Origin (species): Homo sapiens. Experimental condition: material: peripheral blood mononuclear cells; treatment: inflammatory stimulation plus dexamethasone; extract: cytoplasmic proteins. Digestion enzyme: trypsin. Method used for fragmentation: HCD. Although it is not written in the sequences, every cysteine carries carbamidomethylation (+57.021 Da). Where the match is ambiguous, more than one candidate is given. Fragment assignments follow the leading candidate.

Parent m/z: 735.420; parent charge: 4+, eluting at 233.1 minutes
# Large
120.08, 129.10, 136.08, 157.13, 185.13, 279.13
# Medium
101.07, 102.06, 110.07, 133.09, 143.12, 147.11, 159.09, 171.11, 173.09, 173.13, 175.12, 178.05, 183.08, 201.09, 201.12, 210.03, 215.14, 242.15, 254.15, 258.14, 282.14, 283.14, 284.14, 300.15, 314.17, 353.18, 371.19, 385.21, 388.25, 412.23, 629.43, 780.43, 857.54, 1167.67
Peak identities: 147.11 y1+ | 388.25 y3+ | 629.43 y5+ | 857.54 y7+ | 1167.67 y9+ | 185.13 b2+ | 314.17 b3+ | 385.21 b4+ | 129.10 y1-H2O+ | 258.14 y2-NH3+ | 157.13 a2+ | 143.12 int. AV-CO | 171.11 int. AV | 173.09 int. EA-CO | 173.13 int. IS-CO | 183.08 int. EA-H2O | 201.09 int. EA | 201.12 int. IS | 242.15 int. QL | 282.14 int. EAV-H2O | 284.14 int. PW | 300.15 int. EAV | 371.19 int. EAVA | 412.23 int. PWK | 101.07 Q immonium | 102.06 E immonium | 120.08 F immonium | 136.08 Y immonium | 159.09 W immonium
Match: AIEAVAISPWKTYQLVYFLDKILQK selected as M+1 (confidence 90%)
Modifications: none
Calculated monoisotopic mass: 2936.6416 Da
Share of listed intensity explained: 83%
Species: Homo sapiens
Stretches of unproven order: A1-I2, V5-V16, Y17-F18, L19-D20, K21-I22, L23-Q24